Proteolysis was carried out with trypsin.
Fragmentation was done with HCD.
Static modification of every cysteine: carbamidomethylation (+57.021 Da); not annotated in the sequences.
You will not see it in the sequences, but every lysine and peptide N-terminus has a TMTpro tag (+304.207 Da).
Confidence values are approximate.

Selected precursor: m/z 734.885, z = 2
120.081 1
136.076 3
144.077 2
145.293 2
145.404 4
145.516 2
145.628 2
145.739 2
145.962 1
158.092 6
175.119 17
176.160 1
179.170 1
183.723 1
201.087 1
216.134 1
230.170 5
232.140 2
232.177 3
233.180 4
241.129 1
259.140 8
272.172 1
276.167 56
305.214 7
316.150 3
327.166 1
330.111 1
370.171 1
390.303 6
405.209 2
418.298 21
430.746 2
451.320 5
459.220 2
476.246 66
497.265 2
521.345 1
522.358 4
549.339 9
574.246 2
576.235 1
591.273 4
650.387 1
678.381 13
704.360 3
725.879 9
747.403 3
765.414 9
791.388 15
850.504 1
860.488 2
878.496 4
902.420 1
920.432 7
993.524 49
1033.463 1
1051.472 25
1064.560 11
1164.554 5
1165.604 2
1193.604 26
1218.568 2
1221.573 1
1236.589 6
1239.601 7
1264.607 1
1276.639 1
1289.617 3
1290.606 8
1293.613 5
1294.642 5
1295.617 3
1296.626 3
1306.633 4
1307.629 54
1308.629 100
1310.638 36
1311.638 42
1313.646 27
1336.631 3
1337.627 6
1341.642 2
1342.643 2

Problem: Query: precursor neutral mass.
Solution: 1467.755 Da [(m/z − 1.00728) × 2].

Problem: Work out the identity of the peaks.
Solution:
158.092  y1-NH3
175.119  y1
201.087  internal-AE
259.140  y2-NH3
276.167  y2
305.214  tag ion
316.150  internal-SLD
390.303  a1
405.209  y3
418.298  b1
459.220  y4-NH3
476.246  y4
521.345  a2
549.339  b2
574.246  y5-NH3
591.273  y5
650.387  a3
678.381  b3
704.360  y6
725.879  p-H2O++
747.403  b4-H2O
765.414  b4
791.388  y7
850.504  a5
860.488  b5-H2O
878.496  b5
902.420  y8-H2O
920.432  y8
993.524  b6
1033.463  y9-H2O
1051.472  y9
1064.560  b7
1165.604  a8
1193.604  b8
1276.639  b9-H2O
1294.642  b9

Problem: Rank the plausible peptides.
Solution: LMESLDAETR
Reliability: 99%